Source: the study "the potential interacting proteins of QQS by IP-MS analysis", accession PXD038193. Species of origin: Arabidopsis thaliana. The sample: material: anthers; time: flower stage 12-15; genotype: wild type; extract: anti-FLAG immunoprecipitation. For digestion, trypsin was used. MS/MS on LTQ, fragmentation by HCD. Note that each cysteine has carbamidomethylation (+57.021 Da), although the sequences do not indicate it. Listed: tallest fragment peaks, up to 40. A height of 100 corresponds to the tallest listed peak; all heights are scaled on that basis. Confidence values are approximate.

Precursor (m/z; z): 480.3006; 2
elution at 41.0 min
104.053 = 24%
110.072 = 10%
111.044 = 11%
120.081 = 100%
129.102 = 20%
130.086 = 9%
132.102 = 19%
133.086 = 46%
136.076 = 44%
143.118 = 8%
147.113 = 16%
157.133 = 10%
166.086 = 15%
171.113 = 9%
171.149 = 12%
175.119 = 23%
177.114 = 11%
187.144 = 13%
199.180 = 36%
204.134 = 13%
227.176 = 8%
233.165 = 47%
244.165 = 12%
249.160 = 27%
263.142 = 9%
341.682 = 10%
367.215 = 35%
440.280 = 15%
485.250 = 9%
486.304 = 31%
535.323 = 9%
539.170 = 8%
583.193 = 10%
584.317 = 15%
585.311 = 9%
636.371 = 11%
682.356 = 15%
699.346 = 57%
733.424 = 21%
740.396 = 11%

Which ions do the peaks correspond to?
147.113 y1+, 535.323 y4+, 636.371 y5+, 733.424 y6+, 367.215 y6++, 227.176 b2+, 129.102 y1-H2O+, 130.086 y1-NH3+, 199.180 a2+, 120.081 immonium F

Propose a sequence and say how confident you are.
LLPTFQLK
Confidence: 98%

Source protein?
tRNA (guanine(10)-N(2))-methyltransferase (At3g26410, A0A5S9XFT6), residues 185 to 192 (other genes whose proteins hold it: 2).

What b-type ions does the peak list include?
b2.

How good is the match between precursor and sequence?
A theoretical m/z of 480.2999 puts the error at +1.6 ppm.

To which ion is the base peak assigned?
Peak m/z 120.081 -> immonium F: the immonium ion of phenylalanine.